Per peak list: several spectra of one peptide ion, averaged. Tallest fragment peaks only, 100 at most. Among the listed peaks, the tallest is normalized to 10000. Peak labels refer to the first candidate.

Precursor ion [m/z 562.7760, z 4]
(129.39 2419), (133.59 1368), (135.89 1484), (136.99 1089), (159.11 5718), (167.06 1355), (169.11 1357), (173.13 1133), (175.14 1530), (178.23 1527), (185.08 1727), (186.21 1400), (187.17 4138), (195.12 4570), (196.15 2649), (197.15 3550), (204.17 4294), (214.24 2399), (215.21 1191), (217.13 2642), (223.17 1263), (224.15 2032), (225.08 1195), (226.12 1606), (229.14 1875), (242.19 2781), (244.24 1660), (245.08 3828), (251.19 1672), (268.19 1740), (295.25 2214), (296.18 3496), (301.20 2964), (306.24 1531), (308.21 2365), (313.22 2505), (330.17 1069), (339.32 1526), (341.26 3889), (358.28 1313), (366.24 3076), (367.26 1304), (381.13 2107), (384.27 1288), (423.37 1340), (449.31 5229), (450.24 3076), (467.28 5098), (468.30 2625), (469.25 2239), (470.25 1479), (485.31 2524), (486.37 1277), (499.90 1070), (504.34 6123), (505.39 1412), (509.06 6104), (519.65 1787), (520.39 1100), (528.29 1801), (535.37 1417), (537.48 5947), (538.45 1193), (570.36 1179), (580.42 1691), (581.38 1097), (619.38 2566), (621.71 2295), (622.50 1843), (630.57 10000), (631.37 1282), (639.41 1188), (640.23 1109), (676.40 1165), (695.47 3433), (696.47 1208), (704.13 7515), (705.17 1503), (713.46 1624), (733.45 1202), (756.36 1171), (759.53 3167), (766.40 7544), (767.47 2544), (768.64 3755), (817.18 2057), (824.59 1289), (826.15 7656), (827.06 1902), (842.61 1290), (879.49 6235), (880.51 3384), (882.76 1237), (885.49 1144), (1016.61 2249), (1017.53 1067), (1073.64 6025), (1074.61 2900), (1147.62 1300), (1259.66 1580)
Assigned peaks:
y2 +GK 204.17
y3 +H 341.26
y4 +Y 504.34
y5 +D 619.38
y6 +F 766.40
y7 +L 879.49
y8 +H 1016.61
y8^2 509.06
y9 +G 1073.64
y9^2 537.48
y10 +W 1259.66
y10^2 630.57
y11^2 +F 704.13
y12^2 +E 768.64
y13^2 +D 826.15
y14^2 +L 882.76
b2 +QL 242.19
b3 +A 313.22
b4 +A 384.27
b5 +T 485.31
b7 +LD 713.46
y2-NH3 187.17
b2-H2O 224.15
b3-H2O 295.25
b3-NH3 296.18
b4-H2O 366.24
b5-H2O 467.28
b6-H2O 580.42
a2 214.24
a6 570.36
Imm-W 159.11
y4+i 505.39
y6+i 767.47
y7+i 880.51
y8+i 1017.53
y9+i 1074.61
Proposed sequence: QLAATLDEFWGHLFDYHGK
Assignment confidence: near certain
Not ruled out: none found
Chemical formula: C106H146N26O29
Monoisotopic mass: 2247.0749 Da
Matched intensity: 54%
Order not fixed by the main ion series: Q1-L2, G18-K19

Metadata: Organism: Zea mays. The technique used to fragment the peptides was HCD. Fragments were measured at unit resolution, so match them within 0.5 m/z.